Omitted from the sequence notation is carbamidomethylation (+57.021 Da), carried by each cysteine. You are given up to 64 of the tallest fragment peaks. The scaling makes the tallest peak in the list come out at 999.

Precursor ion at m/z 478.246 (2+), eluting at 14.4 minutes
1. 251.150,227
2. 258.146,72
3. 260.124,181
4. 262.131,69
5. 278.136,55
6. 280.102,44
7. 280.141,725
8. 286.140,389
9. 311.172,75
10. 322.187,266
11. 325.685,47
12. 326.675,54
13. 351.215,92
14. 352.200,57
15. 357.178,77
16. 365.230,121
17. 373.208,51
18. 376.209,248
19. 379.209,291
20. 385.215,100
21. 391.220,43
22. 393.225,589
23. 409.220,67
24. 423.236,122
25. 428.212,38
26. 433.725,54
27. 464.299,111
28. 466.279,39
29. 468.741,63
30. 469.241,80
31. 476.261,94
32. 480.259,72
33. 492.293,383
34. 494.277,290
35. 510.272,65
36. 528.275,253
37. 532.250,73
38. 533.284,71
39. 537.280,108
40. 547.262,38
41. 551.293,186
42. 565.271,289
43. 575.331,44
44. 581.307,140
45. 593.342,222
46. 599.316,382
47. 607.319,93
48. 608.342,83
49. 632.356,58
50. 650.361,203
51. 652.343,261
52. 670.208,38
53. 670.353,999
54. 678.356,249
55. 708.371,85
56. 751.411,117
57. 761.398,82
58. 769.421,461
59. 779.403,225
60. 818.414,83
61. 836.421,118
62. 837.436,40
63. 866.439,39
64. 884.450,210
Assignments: 278.136 = y3 | 391.220 = y4 | 528.275 = y5 | 599.316 = y6 | 670.353 = y7 | 769.421 = y8 | 385.215 = y8^2+ | 884.450 = y9 | 286.140 = b3 | 357.178 = b4 | 428.212 = b5 | 565.271 = b6 | 678.356 = b7 | 779.403 = b8 | 836.421 = b9 | 260.124 = y3-H2O | 373.208 = y4-H2O | 510.272 = y5-H2O | 581.307 = y6-H2O | 652.343 = y7-H2O | 326.675 = y7-H2O^2+ | 751.411 = y8-H2O | 376.209 = y8-H2O^2+ | 866.439 = y9-H2O | 433.725 = y9-H2O^2+ | 547.262 = b6-H2O | 761.398 = b8-H2O | 818.414 = b9-H2O | 258.146 = a3 | 537.280 = a6 | 650.361 = a7 | 469.241 = p-H2O^2+ | 251.150 = int HI | 280.141 = int AAH | 322.187 = int AHI | 352.200 = int HIT | 379.209 = int VAAH | 393.225 = int AAHI | 409.220 = int HITG | 423.236 = int AHIT
Best hit: ADVAAHITGT
Certainty: 0.99
Elemental formula: C40H66N12O15; Cleavages seen: 9 of 9; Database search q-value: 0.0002; Taxon: Myxococcus xanthus; Peptide ends: one end was not made by the enzyme; Order not shown by the fragments: none

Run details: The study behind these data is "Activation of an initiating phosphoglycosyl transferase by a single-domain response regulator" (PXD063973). The specimen is from Myxococcus xanthus DK 1622. Proteins were proteolysed with trypsin. MS instrument: Orbitrap Exploris 480 | fragmentation: HCD.